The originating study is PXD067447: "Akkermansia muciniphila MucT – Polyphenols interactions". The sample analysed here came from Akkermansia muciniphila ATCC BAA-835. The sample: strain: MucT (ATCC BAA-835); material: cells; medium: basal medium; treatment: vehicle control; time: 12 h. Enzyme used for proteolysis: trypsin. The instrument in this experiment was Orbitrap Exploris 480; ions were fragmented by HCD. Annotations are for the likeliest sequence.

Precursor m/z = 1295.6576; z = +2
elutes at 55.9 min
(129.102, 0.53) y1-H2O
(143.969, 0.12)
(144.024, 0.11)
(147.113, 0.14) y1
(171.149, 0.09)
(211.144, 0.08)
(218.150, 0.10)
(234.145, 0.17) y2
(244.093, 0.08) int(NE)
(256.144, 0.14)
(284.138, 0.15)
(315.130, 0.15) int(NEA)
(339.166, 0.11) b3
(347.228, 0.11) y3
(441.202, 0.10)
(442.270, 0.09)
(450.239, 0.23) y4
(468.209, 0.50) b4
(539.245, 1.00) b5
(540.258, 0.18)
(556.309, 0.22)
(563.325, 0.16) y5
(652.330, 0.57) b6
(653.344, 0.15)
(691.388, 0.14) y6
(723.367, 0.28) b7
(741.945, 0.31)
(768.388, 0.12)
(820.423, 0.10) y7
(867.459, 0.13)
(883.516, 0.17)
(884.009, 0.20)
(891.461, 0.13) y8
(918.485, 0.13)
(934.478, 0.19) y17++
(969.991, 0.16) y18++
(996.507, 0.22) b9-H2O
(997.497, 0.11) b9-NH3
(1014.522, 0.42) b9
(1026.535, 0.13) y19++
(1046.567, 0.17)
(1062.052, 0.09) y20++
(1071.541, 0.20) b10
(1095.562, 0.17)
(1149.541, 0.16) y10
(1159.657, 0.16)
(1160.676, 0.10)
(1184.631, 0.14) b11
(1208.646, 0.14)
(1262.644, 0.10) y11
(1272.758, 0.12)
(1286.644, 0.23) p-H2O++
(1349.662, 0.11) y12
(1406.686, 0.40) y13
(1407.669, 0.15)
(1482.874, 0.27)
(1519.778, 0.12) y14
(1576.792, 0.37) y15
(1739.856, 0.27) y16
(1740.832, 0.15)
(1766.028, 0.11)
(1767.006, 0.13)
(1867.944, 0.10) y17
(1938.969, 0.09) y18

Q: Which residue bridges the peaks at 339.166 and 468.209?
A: Gap 129.043: glutamate (E), residue mass 129.043.

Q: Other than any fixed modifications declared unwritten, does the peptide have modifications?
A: Yes, record cyclisation to pyroglutamate on the N-terminus.

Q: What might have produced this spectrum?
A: [-17.0265]-QINEALAKYGIGSIEEAEQLCLSK
Probability correct: 0.99

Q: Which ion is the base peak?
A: m/z 539.245, ion b5, the first 5 residues (QINEA), charge 1+.

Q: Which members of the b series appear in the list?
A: b3, b4, b5, b6, b7, b9, b10 and b11.

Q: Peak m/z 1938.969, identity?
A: That's y18 at m/z 1938.969, in other words the last 18 residues (AKYGIGSIEEAEQLCLSK), charge 1+.

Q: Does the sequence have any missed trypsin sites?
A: Uncut after K8; total 1.